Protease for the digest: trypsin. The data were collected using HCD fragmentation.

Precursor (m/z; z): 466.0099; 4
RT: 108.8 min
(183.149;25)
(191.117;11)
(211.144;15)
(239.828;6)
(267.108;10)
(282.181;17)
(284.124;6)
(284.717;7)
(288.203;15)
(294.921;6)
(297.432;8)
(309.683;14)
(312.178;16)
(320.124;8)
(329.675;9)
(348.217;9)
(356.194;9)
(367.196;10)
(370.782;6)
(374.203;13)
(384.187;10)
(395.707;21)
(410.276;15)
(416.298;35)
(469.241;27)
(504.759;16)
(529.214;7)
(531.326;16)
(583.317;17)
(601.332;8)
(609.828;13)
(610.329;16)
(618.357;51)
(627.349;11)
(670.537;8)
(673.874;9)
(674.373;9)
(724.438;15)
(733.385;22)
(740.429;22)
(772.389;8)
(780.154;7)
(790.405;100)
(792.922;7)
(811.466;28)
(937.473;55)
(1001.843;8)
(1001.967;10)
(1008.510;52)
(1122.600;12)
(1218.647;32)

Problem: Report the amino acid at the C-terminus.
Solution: The residue is arginine (R).

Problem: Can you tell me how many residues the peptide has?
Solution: Peptide length = 18 residues.

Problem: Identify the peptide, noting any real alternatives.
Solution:
- ISGSGLKPIAFGDSDKLR	secure, 99%

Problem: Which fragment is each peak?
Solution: 183.15 = internal PI-CO, 211.14 = internal PI, 282.18 = internal PIA, 288.20 = y2+, 309.68 = y5++, 320.12 = internal FGD, 367.20 = y6++, 384.19 = b5-H2O+, 395.71 = y7++, 410.28 = internal KPIA, 416.30 = y3+, 469.24 = y8++, 504.76 = y9++, 531.33 = y4+, 583.32 = y17+++, 601.33 = y5-NH3+, 609.83 = y11++, 610.33 = y11++ iso1, 618.36 = y5+, 673.87 = y12++, 674.37 = y12++ iso1, 733.39 = y6+, 740.43 = b8+, 772.39 = y7-H2O+, 790.41 = y7+, 937.47 = y8+, 1008.51 = y9+, 1218.65 = y11+

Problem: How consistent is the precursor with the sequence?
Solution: m/z (calc) = 466.0099; error = 0.0 ppm.

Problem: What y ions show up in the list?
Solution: y2, y3, y4, y5, y6, y7, y8, y9, y11, y12 and y17.

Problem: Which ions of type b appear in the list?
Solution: b8.